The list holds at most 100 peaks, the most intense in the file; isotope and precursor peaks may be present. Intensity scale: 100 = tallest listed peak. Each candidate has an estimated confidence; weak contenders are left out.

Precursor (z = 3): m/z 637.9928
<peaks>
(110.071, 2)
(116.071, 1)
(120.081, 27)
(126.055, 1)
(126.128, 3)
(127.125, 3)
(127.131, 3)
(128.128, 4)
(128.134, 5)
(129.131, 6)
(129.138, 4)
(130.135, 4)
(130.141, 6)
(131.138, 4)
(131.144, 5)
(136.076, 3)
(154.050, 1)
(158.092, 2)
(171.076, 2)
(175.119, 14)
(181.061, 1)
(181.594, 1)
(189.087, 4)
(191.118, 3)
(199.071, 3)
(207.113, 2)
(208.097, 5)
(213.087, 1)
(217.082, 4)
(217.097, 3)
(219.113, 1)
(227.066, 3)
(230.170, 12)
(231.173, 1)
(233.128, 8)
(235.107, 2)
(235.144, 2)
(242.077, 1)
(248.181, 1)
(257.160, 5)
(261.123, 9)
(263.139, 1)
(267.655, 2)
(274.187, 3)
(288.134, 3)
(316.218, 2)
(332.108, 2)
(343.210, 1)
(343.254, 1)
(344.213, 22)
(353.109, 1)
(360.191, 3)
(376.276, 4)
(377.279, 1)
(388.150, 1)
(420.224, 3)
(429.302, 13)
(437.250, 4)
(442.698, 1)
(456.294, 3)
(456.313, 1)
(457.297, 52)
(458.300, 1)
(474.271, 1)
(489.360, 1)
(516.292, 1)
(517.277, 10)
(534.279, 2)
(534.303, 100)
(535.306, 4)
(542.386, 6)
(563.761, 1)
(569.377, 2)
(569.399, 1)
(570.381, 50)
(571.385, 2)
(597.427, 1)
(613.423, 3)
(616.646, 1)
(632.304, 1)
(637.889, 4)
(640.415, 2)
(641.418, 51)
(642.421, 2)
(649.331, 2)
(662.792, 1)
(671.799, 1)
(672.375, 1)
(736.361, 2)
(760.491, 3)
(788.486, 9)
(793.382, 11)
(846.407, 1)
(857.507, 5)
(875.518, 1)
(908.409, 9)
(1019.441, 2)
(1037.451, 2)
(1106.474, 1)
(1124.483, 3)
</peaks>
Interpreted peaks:
120.08	imm F
126.13	reporter
127.13	reporter
127.13	reporter
128.13	reporter
128.13	reporter
129.13	reporter
129.14	reporter
130.14	reporter
130.14	reporter
131.14	reporter
131.14	reporter
136.08	imm Y
158.09	y1-NH3
175.12	y1
189.09	internal SE-CO
191.12	internal AF-CO
199.07	internal SE-H2O
207.11	internal FS-CO
213.09	internal DP
217.08	internal SE
217.10	internal FS-H2O
219.11	internal AF
230.17	cleaved tag
231.17	cleaved tag isotope
233.13	internal PY-CO
235.11	internal FS
235.14	internal YV-CO
257.16	y2-NH3
261.12	internal PY
263.14	internal YV
267.66	y4^2
274.19	y2
316.22	a1
332.11	internal SED
344.21	b1
360.19	internal PYV
420.22	y3-NH3
429.30	a2
437.25	y3
457.30	b2
458.30	b2 isotope
516.29	y4-H2O
517.28	y4-NH3
534.30	y4
535.31	y4 isotope
542.39	a3
570.38	b3
571.39	b3 isotope
613.42	a4
632.30	y5-NH3
641.42	b4
642.42	b4 isotope
649.33	y5
662.79	y12-H2O^2
671.80	y12^2
736.36	y6
760.49	a5
788.49	b5
793.38	y7
857.51	b6-H2O
875.52	b6
908.41	y8
1019.44	y9-H2O
1037.45	y9
1106.47	y10-H2O
1124.48	y10
Peptide call: [+229.1629]-NLIAFSEDGSDPYVR - 99%
PTMs: a TMT 6/10/11-plex tag on the N-terminus; Elemental formula: C82[13C]4H131N20[15N]O28; Monoisotopic mass: 1910.9577 Da; Mass error: -0.6 ppm; Explained intensity: 91%; Bond coverage: 14 of 14; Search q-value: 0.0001; Order not fixed by the main ion series: none

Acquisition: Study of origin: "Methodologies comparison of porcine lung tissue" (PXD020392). The sample analysed here came from Sus scrofa domesticus. Lung proteins extracted by boiling in SDS/NP-40 lysis buffer, BCA and in-gel quantitation, TMT 11-plex labelling, peptide fractionation, Orbitrap LC-MS with MS2, SPS-MS3 or RTS-MS3 acquisition. Sample conditions: material: lung tissue; tmt mix: control and hydrogen sulfide inhalation lung samples; fraction: fraction 4. Proteins were cut into peptides with trypsin. Data were collected with HCD fragmentation on Orbitrap Fusion Lumos.